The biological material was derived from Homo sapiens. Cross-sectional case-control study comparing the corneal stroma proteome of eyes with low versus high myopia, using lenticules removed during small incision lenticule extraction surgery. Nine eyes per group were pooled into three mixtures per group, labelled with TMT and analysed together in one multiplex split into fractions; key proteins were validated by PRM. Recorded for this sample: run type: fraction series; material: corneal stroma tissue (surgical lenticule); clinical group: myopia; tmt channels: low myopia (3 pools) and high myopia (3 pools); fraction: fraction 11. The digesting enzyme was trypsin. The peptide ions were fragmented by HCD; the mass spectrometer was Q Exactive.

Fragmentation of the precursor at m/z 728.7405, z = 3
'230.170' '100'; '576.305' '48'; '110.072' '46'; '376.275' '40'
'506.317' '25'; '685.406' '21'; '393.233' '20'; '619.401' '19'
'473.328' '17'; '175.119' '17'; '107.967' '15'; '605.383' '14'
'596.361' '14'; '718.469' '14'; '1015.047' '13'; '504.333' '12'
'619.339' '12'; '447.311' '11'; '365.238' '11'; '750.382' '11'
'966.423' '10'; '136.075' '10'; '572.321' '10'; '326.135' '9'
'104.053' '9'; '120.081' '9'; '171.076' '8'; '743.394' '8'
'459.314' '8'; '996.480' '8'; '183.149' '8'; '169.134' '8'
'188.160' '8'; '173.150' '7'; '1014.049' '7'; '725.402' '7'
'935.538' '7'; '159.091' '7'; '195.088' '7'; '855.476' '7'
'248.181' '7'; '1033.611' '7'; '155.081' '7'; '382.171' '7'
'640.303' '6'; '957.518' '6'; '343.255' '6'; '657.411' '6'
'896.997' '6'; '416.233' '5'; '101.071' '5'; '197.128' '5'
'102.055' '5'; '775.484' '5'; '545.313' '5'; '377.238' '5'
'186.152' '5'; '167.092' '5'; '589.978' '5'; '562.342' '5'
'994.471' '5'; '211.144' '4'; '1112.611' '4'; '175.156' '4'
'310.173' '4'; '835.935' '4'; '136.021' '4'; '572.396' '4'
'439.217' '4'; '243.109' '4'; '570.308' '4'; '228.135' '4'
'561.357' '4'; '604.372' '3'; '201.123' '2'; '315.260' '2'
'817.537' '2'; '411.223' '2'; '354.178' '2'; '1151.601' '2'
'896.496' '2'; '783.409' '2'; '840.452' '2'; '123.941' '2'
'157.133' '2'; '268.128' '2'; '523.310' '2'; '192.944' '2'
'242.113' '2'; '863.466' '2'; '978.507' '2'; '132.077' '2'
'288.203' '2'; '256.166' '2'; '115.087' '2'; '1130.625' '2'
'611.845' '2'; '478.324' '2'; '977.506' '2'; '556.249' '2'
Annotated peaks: -
Proposed peptide: no confident match
Neutral mass: 2183.200 Da